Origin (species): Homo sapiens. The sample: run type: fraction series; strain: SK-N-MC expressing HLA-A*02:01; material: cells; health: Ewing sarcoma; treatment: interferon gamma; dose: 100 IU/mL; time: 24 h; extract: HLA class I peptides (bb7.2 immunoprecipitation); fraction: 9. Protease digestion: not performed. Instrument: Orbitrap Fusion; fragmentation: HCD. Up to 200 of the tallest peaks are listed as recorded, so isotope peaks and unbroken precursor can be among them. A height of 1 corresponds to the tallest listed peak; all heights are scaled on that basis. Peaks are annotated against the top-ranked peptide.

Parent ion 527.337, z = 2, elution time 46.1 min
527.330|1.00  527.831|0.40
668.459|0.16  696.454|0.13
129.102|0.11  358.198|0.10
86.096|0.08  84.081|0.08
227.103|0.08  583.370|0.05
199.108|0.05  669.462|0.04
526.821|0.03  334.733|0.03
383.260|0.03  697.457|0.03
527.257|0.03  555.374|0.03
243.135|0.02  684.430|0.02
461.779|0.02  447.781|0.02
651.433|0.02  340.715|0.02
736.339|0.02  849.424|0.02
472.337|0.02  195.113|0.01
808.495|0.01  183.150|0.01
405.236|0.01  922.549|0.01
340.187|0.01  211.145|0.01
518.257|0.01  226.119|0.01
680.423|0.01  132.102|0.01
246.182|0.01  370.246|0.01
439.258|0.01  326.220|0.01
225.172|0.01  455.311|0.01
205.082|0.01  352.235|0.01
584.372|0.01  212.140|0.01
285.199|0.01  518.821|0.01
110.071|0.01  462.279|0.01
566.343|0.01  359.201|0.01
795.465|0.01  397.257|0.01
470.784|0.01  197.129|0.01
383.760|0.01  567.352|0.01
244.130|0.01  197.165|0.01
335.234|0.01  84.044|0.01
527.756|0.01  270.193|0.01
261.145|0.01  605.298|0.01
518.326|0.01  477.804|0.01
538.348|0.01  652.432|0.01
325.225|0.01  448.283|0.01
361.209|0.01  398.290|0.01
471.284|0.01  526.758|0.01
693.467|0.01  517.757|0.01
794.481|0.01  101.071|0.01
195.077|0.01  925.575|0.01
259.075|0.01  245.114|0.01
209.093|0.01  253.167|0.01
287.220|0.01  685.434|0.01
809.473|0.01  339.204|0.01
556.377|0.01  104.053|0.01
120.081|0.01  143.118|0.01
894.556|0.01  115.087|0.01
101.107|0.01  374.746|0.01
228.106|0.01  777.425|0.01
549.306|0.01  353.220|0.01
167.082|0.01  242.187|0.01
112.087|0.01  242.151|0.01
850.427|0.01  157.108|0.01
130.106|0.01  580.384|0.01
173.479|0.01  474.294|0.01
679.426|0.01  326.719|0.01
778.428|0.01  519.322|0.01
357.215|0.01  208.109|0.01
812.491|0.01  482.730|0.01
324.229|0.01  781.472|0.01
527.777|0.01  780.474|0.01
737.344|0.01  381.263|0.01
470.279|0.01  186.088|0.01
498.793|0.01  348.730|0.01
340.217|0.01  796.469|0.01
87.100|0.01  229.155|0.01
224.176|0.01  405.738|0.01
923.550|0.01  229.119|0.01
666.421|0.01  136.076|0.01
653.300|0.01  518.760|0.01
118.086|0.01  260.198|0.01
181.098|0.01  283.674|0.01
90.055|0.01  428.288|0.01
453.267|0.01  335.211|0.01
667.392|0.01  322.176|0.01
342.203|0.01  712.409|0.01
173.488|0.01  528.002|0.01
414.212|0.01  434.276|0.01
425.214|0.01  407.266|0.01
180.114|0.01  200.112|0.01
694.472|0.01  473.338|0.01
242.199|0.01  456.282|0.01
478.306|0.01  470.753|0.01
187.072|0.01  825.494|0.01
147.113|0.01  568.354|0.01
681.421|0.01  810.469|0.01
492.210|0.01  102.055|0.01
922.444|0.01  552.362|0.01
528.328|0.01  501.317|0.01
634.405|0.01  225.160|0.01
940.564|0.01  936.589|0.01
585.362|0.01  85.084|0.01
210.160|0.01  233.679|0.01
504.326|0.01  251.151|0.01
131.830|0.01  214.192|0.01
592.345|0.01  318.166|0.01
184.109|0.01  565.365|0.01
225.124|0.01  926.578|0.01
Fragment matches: 118.086 y1 +V, 246.182 y2 +K, 361.209 y3 +D, 474.294 y4 +L, 684.430 y6 +PI, 812.491 y7 +Q, 925.575 y8 +I, 242.187 b2 +KI, 370.246 b3 +Q, 580.384 b5 +PI, 693.467 b6 +L, 808.495 b7 +D, 936.589 b8 +K, 229.155 y2-NH3, 456.282 y4-H2O, 666.421 y6-H2O, 794.481 y7-H2O, 795.465 y7-NH3, 224.176 b2-H2O, 225.160 b2-NH3, 352.235 b3-H2O, 353.220 b3-NH3, 101.107 a1, 214.192 a2, 518.821 precursor-NH3²⁺, 84.044 imm Q-NH3, 84.081 imm K-NH3, 86.096 imm L/I, 101.071 imm Q, 85.084 imm K-NH3 M+1, 87.100 imm L/I M+1, 519.322 precursor-NH3²⁺ M+1, 685.434 y6 M+1, 694.472 b6 M+1, 796.469 y7-NH3 M+1, 926.578 y8 M+1
Likeliest peptide: KIQPILDKV
Estimated confidence: fairly confident
Theoretical neutral mass: 1052.6594 Da | Explained intensity: 10% | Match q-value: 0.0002 | Source protein: RAD50-interacting protein 1 (RINT1, Q6NUQ1) | Species: Homo sapiens | Neutral mass: 1052.659 Da | Order taken from the database: P4-I5
Likely interfering peptide: RLKGQIPEI, charge 2, m/z 527.32; its peaks: 132.102 y1, 261.145 y2, 270.193 b2, 358.198 y3, 398.290 b3, 455.311 b4, 471.284 y4, 583.370 b5, 696.454 b6, 922.549 b8